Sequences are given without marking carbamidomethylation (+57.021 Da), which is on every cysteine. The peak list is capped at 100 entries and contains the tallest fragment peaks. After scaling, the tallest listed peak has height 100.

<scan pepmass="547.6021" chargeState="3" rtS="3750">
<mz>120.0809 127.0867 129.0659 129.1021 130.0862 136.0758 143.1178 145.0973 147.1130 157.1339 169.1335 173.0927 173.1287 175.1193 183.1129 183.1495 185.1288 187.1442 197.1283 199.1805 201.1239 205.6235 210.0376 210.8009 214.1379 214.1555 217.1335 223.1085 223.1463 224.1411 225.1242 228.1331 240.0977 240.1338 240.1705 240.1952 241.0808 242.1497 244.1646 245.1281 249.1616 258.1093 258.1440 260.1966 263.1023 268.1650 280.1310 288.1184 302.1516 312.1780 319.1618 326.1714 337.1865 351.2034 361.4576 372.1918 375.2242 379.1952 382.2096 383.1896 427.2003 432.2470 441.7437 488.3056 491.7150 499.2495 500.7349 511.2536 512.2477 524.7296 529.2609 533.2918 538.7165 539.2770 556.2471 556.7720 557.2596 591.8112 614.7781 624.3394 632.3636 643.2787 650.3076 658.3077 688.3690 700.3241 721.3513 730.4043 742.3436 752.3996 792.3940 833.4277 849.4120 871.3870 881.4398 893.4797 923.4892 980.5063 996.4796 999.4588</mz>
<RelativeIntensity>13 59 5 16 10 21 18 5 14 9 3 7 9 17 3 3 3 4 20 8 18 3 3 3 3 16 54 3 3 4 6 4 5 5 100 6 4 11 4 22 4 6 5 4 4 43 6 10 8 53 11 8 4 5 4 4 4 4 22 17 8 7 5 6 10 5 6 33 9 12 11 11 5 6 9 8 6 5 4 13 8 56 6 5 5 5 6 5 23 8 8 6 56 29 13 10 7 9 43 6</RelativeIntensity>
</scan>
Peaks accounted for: y1 = 175.1193 | y2 = 312.1780 | y3 = 427.2003 | y4 = 556.2471 | y5 = 643.2787 | y6 = 742.3436 | y7 = 871.3870 | y8 = 999.4588 | y9²⁺ = 556.7720 | y12²⁺ = 700.3241 | b2 = 242.1497 | b5 = 529.2609 | y8-NH3²⁺ = 491.7150 | b2-H2O = 224.1411 | b2-NH3 = 225.1242 | b3-NH3 = 326.1714 | b5-H2O = 511.2536 | b6-H2O = 624.3394 | b7-H2O = 752.3996 | b8-H2O = 881.4398 | b9-H2O = 980.5063 | a2 = 214.1555 | internal TAD = 288.1184
Peptide candidates:
* QLTADLQEVSEDHR (0.99)
Chemical formula: C67H109N21O27
Calculated mass: 1639.7802 Da
Mass error: +2.6 ppm
Matched intensity: 29%
Backbone bonds with an ion: 10 of 13
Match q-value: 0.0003
Protein match: Retinol-binding protein 3 (Rbp3, P49194)
Organism: Mus musculus
Measured neutral mass: 1639.784 Da

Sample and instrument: Sample species: Mus musculus. Experimental condition: material: retina; genotype: wild type; health: healthy; time: postnatal day 38; setting: dark rearing to postnatal day 28, then cyclic light rearing for 9 days; sex: female. Enzyme used for proteolysis: trypsin. MS instrument: Q Exactive | fragmentation: HCD.